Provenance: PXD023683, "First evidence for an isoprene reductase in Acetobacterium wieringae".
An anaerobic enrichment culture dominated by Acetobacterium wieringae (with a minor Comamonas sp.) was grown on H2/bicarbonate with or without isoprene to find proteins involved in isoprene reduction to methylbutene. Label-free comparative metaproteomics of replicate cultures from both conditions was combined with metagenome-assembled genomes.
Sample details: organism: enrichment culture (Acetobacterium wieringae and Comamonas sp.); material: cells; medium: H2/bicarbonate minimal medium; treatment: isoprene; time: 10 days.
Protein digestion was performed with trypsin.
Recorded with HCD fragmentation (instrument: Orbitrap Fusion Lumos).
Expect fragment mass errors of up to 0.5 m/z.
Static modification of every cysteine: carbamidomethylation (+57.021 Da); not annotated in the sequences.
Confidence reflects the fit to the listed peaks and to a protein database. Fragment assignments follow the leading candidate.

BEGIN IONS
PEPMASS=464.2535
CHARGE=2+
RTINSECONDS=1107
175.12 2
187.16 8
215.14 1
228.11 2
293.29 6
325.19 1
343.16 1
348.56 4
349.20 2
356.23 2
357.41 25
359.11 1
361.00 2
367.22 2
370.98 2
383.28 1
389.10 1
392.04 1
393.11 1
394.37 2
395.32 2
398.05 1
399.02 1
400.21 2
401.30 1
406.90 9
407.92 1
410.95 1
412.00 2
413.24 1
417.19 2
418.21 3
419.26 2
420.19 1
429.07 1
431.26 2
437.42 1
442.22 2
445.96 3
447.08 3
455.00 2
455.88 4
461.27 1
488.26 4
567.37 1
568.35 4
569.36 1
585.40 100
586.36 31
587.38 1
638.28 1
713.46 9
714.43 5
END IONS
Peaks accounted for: {"585.40": "y5", "586.36": "y5 isotope", "357.41": "y6++", "406.90": "y7++", "713.46": "y6", "187.16": "a2", "293.29": "y5++", "714.43": "y6 isotope", "568.35": "y5-NH3", "488.26": "y4", "400.21": "y3-NH3", "569.36": "y5-NH3 isotope"}
Plausible peptides:
1. DVKPANQR (very likely)
2. ERGLEPAR (long shot)
The evidence is split between these peptides.
Theoretical neutral mass: 926.4934 Da
Mass error: -1.0 ppm
Share of listed intensity explained: 75%
Observed mass: 926.492 Da
Order taken from the database: A5-R8